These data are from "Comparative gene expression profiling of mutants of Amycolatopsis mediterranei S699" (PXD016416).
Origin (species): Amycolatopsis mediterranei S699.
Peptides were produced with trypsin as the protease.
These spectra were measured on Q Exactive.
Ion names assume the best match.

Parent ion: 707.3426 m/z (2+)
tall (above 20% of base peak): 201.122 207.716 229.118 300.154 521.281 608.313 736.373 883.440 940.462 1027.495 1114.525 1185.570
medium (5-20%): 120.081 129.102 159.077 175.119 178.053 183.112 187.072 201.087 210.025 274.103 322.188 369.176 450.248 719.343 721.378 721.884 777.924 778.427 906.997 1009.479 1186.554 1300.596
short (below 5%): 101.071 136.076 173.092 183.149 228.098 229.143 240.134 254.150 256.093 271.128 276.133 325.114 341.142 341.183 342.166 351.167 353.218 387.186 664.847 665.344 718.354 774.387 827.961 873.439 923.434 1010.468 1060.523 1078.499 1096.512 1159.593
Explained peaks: 175.12 (y1), 322.19 (y2), 450.25 (y3), 521.28 (y4), 608.31 (y5), 736.37 (y6), 883.44 (y7), 940.46 (y8), 1027.50 (y9), 1114.53 (y10), 1185.57 (y11), 1300.60 (y12), 229.12 (b2), 300.15 (b3), 387.19 (b4), 718.35 (y6-H2O), 719.34 (y6-NH3), 923.43 (y8-NH3), 1009.48 (y9-H2O), 1010.47 (y9-NH3), 1096.51 (y10-H2O), 369.18 (b4-H2O), 201.12 (a2), 159.08 (internal-AS), 187.07 (internal-DA), 256.09 (internal-DAS-H2O), 274.10 (internal-DAS), 276.13 (internal-FQ), 101.07 (imm(Q)), 120.08 (imm(F))
Top hit: LDASSGFQSAQFR
ID confidence: 99%
Elemental formula: C61H92N18O21 | Calculated mass: 1412.6684 Da | Mass error: +1.6 ppm | Intensity explained: 78% | Protein match: Tryptophan 2,3-dioxygenase (kynA, A0A9R0P3N4) | Measured neutral mass: 1412.671 Da | Residues the ladder does not order: none